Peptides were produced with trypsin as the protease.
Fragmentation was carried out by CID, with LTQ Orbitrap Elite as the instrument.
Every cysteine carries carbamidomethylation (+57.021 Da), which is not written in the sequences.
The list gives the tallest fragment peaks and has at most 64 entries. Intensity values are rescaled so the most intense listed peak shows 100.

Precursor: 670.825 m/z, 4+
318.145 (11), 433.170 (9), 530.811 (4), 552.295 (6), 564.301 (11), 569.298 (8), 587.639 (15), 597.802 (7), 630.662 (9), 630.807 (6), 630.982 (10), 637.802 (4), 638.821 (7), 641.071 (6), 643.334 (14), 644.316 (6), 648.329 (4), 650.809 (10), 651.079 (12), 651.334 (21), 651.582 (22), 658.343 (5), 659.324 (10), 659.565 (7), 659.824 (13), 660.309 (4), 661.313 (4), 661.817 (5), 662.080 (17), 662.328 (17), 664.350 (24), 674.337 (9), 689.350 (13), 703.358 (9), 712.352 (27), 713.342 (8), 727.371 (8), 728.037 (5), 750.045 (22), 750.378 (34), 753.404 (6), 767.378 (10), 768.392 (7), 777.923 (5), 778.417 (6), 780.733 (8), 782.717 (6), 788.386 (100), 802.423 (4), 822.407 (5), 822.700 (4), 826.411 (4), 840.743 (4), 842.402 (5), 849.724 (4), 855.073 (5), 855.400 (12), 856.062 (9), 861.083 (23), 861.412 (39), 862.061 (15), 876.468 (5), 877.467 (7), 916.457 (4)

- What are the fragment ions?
  m/z 318.145: b2
m/z 433.170: b3
m/z 587.639: y14+++
m/z 597.802: y9++
m/z 630.662: y15+++
m/z 660.309: b5
m/z 662.328: y10++
m/z 674.337: y16+++
m/z 703.358: y5
m/z 712.352: y17+++
m/z 750.045: y18+++
m/z 750.378: y18+++ iso1
m/z 767.378: y12++
m/z 788.386: y19+++
m/z 802.423: y6
m/z 861.083: y20+++
m/z 861.412: y20+++ iso1

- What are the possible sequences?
  VW(diox)DLNMEARPIETYQVHDYLR
Confidence: 85%
Other possibilities: other [15%]

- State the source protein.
  Serine/threonine-protein phosphatase 2A 55 kDa regulatory subunit B gamma isoform (Ppp2r2c, Q8BG02), residues 306 to 326.

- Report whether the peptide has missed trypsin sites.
  None were missed.

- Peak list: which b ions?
  b2, b3 and b5.